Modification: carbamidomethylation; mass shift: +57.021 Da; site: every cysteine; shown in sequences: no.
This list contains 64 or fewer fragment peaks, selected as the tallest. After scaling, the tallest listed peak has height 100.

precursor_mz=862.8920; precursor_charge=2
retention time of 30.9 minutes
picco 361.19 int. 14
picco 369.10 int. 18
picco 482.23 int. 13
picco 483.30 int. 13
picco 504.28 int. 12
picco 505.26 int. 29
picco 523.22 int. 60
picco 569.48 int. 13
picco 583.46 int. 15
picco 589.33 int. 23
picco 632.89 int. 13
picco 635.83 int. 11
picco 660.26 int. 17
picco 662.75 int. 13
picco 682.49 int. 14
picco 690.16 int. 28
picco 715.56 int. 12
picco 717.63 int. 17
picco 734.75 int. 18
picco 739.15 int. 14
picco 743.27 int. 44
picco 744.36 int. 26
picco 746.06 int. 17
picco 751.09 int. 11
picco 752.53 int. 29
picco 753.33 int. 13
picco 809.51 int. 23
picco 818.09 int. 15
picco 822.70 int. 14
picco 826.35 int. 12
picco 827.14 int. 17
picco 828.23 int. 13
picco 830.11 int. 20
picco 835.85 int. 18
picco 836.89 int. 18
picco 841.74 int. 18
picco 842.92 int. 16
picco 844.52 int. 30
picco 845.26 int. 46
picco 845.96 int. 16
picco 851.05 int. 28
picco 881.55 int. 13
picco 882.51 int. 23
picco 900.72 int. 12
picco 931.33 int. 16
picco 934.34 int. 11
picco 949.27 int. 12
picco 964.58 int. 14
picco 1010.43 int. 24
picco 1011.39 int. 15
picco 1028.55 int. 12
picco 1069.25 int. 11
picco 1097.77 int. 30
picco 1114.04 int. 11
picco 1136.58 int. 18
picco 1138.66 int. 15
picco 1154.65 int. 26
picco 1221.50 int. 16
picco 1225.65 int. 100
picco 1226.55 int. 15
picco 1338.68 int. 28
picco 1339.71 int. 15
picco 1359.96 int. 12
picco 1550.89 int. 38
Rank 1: EEQISQEEYDLWR
Conf.: 99%
Elemental formula: C75H109N19O28; Theoretical neutral mass: 1723.7689 Da; Error: +0.3 ppm; Share of listed intensity explained: 35%; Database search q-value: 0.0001; Measured neutral mass: 1723.769 Da; Stretches of unproven order: E1-Q3, D10-L11
What each peak is:
361.19: y(2) +WR
589.33: y(4) +DL
752.53: y(5) +Y
881.55: y(6) +E
1010.43: y(7) +E
1138.66: y(8) +Q
1225.65: y(9) +S
1338.68: y(10) +I
715.56: b(6)
844.52: b(7) +E
1136.58: b(9) +EY
1550.89: b(12) +DLW
369.10: b(3)-H2O
482.23: b(4)-H2O
569.48: b(5)-H2O
826.35: b(7)-H2O
753.33: y(5) iso1
1011.39: y(7) iso1
1226.55: y(9) iso1
1339.71: y(10) iso1

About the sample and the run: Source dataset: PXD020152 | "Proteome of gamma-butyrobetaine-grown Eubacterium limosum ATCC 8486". Sample origin: Eubacterium limosum. Experimental condition: strain: ATCC 8486; genome: CP019962.1; material: cells; treatment: gamma-butyrobetaine as growth substrate; dose: 50 mM; medium: defined anaerobic low salt medium. Peptides were produced with trypsin as the protease. The spectra were recorded on Orbitrap Fusion. Fragments were measured at unit resolution, so match them within 0.5 m/z.